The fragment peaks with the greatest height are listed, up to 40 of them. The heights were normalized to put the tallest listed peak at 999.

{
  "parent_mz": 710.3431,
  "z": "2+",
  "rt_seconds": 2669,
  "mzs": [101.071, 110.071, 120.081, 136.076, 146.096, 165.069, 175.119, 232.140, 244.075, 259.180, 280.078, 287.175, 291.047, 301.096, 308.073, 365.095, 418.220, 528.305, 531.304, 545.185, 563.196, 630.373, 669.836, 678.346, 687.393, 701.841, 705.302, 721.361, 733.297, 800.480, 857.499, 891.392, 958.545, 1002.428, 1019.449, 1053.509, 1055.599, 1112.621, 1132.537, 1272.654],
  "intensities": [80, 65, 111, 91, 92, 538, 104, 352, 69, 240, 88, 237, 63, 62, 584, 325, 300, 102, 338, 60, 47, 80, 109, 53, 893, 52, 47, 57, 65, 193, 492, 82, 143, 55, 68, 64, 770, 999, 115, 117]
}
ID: M[Oxidation]C[Carbamidomethyl]GPTGIGVLWGR
Estimated confidence: highly likely
Mods: oxidation on M1 and carbamidomethylation on C2
Precursor mass error: -5.8 ppm
Backbone bonds with an ion: 12 of 12
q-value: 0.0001
Source protein: cysteine desulfurase (csd, A0A126Y9J0)
Protein positions: 241-253
Stretches of unproven order: none
Interpreted peaks:
- 175.119: y1
- 232.140: y2
- 418.220: y3
- 531.304: y4
- 630.373: y5
- 687.393: y6
- 800.480: y7
- 857.499: y8
- 958.545: y9
- 1055.599: y10
- 528.305: y10(2+)
- 1112.621: y11
- 1272.654: y12
- 308.073: b2
- 365.095: b3
- 563.196: b5
- 733.297: b7
- 244.075: b2-CH4SO
- 301.096: b3-CH4SO
- 545.185: b5-H2O
- 280.078: a2
- 705.302: a7
- 678.346: prec-CH4SO(2+)

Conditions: Enzyme: trypsin. Fragmentation by HCD; spectra measured on Orbitrap Exploris 480.